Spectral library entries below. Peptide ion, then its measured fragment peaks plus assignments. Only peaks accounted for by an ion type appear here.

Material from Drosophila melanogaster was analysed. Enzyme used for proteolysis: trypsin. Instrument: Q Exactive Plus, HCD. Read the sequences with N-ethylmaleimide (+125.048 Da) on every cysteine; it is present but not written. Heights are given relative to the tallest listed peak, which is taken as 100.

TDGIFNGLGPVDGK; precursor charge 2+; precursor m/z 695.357
1173.63   12 (y(12))
1003.52   97 (y(10))
986.49   11 (y(10)-17)
856.45   48 (y(9))
839.43   5 (y(9)-17)
800.39   8 (b(8)-18)
742.41   44 (y(8))
688.29   6 (b(7)-17)
686.34   6 (precursor-18(2+))
685.39   14 (y(7))
631.27   5 (b(6)-17)
572.30   64 (y(6))
515.28   22 (y(5))
387.19   21 (b(4))
375.20   20 (internal IFN)
369.18   12 (b(4)-18)
359.19   51 (a(4))
319.16   33 (y(3))
274.10   100 (b(3))
262.12   60 (internal FN)
217.08   28 (b(2))
204.13   28 (y(2))
189.09   10 (a(2))
129.10   10 (y(1)-18)
120.08   48 (imm F)
Probability correct: 0.99

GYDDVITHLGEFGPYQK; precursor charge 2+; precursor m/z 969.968
1389.71   43 (y(12))
1276.64   100 (y(11))
1200.54   34 (b(11))
1175.59   49 (y(10))
1038.52   45 (y(9))
1014.48   43 (b(9))
925.44   86 (y(8))
739.37   39 (y(6))
592.31   31 (y(5))
550.21   51 (b(5))
535.29   41 (y(4))
522.22   29 (a(5))
258.14   28 (y(2)-17)
147.11   41 (y(1))
136.08   57 (imm Y)
Probability correct: 0.99

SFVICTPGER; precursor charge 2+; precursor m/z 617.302
999.49   33 (y(8))
900.42   80 (y(7))
787.34   78 (y(6))
559.28   19 (y(5))
458.24   19 (y(4))
450.72   5 (y(7)(2+))
342.15   6 (internal IC)
334.18   47 (b(3))
235.11   100 (b(2))
213.16   8 (internal VI)
207.11   76 (a(2))
185.17   21 (internal VI-28)
175.12   9 (y(1))
120.08   20 (imm F)
102.06   7 (imm E)
86.10   56 (imm L/I)
Probability correct: 0.99

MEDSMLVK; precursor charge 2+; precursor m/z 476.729
821.41   39 (y(7))
803.40   5 (y(7)-18)
692.37   44 (y(6))
577.34   10 (y(5))
468.21   2 (precursor-17(2+))
463.15   2 (b(4))
447.19   8 (internal DSML)
445.14   3 (b(4)-18)
376.12   2 (b(3))
359.27   4 (y(3))
334.11   5 (internal DSM)
316.10   2 (internal DSM-18)
261.09   20 (b(2))
246.18   13 (y(2))
233.10   41 (a(2))
147.11   12 (y(1))
130.09   5 (y(1)-17)
129.10   8 (y(1)-18)
104.05   100 (imm M)
102.06   3 (imm E)
86.10   12 (imm L/I)
84.08   3 (imm K-17)
72.08   8 (imm V)
Probability correct: 0.99